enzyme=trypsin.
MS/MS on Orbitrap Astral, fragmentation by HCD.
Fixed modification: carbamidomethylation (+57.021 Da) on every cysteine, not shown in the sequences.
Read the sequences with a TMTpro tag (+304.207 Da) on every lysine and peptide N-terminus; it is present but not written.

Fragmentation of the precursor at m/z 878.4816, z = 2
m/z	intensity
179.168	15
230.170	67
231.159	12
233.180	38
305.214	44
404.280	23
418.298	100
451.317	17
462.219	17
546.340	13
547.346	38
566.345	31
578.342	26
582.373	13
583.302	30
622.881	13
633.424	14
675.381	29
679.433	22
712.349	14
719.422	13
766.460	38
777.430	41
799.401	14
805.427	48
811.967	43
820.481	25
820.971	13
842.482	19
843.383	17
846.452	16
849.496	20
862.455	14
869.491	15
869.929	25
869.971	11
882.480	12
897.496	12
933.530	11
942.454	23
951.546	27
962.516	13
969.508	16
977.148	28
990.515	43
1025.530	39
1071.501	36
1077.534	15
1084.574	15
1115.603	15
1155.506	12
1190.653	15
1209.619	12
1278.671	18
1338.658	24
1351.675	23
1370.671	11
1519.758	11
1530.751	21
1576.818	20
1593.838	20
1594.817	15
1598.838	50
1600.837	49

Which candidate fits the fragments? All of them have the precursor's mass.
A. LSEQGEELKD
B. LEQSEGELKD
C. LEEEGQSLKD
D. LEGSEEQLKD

The answer is LEEEGQSLKD, option C.

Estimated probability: 99%
Assigned peaks:
b(1)+: 418.298
b(4)+: 805.427
intact tag: 305.214
b(6)+: 990.515
b(9)++: 811.967
a(4)+: 777.430
y(4)+: 766.460
b(2)+: 547.346
y(2)+: 566.345
y(6)+: 951.546
y(9)+: 1338.658
y(3)+: 679.433
precursor-H2O++: 869.491
b(7)+: 1077.534
int SLK: 633.424
b(5)+: 862.455
a(6)+: 962.516
y(8)+: 1209.619
precursor-NH3++: 869.971
y(6)-H2O+: 933.530